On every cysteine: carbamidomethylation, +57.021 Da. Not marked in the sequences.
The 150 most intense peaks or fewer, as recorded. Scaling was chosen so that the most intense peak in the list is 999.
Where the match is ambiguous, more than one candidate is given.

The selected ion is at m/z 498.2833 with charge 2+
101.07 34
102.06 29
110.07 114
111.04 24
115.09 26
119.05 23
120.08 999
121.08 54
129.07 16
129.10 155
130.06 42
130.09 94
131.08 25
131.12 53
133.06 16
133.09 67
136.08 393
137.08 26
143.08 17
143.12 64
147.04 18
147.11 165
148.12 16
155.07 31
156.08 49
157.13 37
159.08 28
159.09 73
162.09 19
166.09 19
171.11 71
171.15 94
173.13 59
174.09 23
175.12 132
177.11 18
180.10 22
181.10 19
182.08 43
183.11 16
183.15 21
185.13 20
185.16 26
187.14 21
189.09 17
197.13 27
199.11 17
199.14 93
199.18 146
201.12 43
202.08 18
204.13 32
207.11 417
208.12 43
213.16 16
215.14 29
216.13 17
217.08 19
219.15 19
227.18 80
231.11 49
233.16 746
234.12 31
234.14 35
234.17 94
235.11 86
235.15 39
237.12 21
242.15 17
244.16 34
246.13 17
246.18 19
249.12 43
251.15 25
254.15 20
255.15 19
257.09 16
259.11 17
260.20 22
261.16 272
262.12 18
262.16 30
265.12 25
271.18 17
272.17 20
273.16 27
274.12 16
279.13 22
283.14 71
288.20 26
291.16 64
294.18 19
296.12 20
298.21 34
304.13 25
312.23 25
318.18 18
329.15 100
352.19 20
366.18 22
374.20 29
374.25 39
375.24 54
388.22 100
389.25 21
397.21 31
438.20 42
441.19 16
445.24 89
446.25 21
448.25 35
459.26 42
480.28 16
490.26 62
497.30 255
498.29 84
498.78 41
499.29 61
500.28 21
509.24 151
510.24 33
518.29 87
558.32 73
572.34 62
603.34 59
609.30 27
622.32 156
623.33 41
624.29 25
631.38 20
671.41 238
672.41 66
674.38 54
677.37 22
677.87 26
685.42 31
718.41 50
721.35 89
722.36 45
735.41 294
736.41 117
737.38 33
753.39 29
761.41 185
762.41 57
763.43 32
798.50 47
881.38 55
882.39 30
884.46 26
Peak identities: y1 +K = 147.11, y2 +G = 204.13, y3 +S = 291.16, y4 +M(ox) = 438.20, y5 +A = 509.24, y6 +L = 622.32, y7 +L = 735.41, b2 +FI = 261.16, b3 +L = 374.25, y1-H2O = 129.10, y1-NH3 = 130.09, y3-H2O = 273.16, y4-CH4SO = 374.20, y5-CH4SO = 445.24, y6-CH4SO = 558.32, y7-CH4SO = 671.41, a2 = 233.16, internal-LLA = 298.21, Imm-F = 120.08, Imm-F M+1 = 121.08, y1 M+1 = 148.12, a2 M+1 = 234.17, b2 M+1 = 262.16, y5 M+1 = 510.24, y6 M+1 = 623.33, y7-CH4SO M+1 = 672.41, y7 M+1 = 736.41
Best candidate: FILLAM(ox)SGK - secure
Elemental formula: C46H78N10O12S
Theoretical neutral mass: 994.5521 Da
Precursor error: -0.1 ppm
Bonds covered: 7 of 8
Observed mass: 994.552 Da

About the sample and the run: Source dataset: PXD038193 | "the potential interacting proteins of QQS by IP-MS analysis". The material is from Arabidopsis thaliana. Sample details: material: anthers; time: flower stage 12-15; genotype: QQS overexpression (35S:QQS-Flag); extract: anti-FLAG immunoprecipitation. The digesting enzyme was trypsin. These are HCD spectra acquired on LTQ.